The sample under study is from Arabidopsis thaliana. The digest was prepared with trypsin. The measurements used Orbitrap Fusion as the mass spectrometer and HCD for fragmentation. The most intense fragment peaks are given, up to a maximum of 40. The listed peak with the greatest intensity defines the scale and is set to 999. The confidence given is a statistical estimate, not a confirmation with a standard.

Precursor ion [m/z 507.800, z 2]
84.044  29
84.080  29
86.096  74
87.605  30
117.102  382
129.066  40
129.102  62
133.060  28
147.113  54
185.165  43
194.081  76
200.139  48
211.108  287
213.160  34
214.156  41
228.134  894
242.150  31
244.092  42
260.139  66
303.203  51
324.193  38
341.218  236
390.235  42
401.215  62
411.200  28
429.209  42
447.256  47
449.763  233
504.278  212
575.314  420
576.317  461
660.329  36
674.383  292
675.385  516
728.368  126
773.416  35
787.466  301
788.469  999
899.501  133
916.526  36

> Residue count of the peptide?
A total of 11 residues.

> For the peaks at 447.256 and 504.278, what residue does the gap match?
Gap of 57.022 observed, consistent with residue mass 57.021 for glycine (G).

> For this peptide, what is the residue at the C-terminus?
Lysine, i.e. K.

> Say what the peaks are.
- immonium Q-17, 84.044
- immonium K-17, 84.080
- immonium L/I, 86.096
- int(AG), 129.066
- y1-18, 129.102
- y1, 147.113
- int(LV-28), 185.165
- a2, 200.139
- b2-17, 211.108
- int(LV), 213.160
- int(QL-28), 214.156
- b2, 228.134
- int(QL), 242.150
- y3, 303.203
- b3-17, 324.193
- b3, 341.218
- y4, 390.235
- y5, 447.256
- y6, 504.278
- y7, 575.314
- y8, 674.383
- y9, 787.466

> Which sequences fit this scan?
VQLVAGGSGVK
Match probability: 0.99

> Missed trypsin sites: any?
No site was missed.

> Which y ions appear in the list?
y1, y3, y4, y5, y6, y7, y8 and y9.

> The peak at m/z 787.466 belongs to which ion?
m/z 787.466 is identified as y9, representing the last 9 residues (LVAGGSGVK), charge 1+.

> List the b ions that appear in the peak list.
b2 and b3.